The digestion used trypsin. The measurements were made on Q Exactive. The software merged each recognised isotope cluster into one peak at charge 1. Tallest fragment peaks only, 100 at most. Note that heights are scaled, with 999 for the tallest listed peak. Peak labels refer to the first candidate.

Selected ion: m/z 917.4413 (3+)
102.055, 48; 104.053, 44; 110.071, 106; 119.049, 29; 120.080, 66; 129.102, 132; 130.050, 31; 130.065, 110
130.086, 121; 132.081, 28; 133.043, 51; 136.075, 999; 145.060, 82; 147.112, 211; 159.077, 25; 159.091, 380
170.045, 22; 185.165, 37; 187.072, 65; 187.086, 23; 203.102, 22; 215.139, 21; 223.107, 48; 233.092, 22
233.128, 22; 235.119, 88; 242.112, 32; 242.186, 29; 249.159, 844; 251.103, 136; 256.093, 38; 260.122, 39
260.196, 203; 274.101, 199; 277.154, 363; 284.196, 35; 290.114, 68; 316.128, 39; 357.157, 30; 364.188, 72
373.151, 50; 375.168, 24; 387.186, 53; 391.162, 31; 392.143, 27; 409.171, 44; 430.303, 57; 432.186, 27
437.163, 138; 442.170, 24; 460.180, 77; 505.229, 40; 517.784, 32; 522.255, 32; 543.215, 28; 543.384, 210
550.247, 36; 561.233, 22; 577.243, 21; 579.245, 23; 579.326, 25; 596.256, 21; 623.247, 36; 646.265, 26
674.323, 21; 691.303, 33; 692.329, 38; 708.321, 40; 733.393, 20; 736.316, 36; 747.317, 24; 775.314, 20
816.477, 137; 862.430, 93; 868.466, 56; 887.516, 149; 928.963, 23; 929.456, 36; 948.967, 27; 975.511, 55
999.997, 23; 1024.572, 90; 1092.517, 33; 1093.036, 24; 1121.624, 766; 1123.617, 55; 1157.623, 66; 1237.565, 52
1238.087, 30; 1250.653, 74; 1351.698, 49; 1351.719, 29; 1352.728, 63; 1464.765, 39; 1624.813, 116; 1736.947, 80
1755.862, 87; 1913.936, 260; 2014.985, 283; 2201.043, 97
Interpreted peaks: 147.112 = y1 +K, 260.196 = y2 +I, 430.303 = y4 +GI, 543.384 = y5 +L, 816.477 = y8 +GTD, 887.516 = y9 +A, 1024.572 = y10 +H, 1121.624 = y11 +P, 1250.653 = y12 +E, 1351.719 = y13 +T, 1624.813 = y15 +C(+57.02)L, 1755.862 = y16 +M, 928.963 = y17^2 +T, 1913.936 = y18 +G, 2014.985 = y19 +T, 2201.043 = y20 +W, 1237.565 = y23^2 +SGE, 277.154 = b2 +IY, 364.188 = b3 +S, 550.247 = b5 +GE, 736.316 = b6 +W, 129.102 = y1-18, 130.086 = y1-17, 242.186 = y2-18, 948.967 = y18-17^2, 1092.517 = y20-17^2, 249.159 = a2, 522.255 = a5, 145.060 = int. SG, 159.077 = int. TG, 187.072 = int. GE, 215.139 = int. LT, 223.107 = int. YS-28, 233.092 = int. TM, 235.119 = int. PH, 242.112 = int. TGT-18, 251.103 = int. YS, 256.093 = int. SGE-18, 260.122 = int. TGT, 274.101 = int. SGE, 284.196 = int. LGI, 290.114 = int. GTM, 316.128 = int. EW, 357.157 = int. C(+57.02)LT-18, 373.151 = int. GEW, 375.168 = int. C(+57.02)LT, 387.186 = int. GTDL, 391.162 = int. TGTM, 437.163 = int. YSGE, 460.180 = int. SGEW, 579.245 = int. PHAGTD, 102.055 = imm. E, 104.053 = imm. M, 110.071 = imm. H, 133.043 = imm. C(cam), 136.075 = imm. Y, 159.091 = imm. W
Ranking:
* IYSGEWTGTMC(+57.02)LTEPHAGTDLGIIK | 0.99
Modified residues: carbamidomethylation on C11; Monoisotopic mass: 2749.3091 Da; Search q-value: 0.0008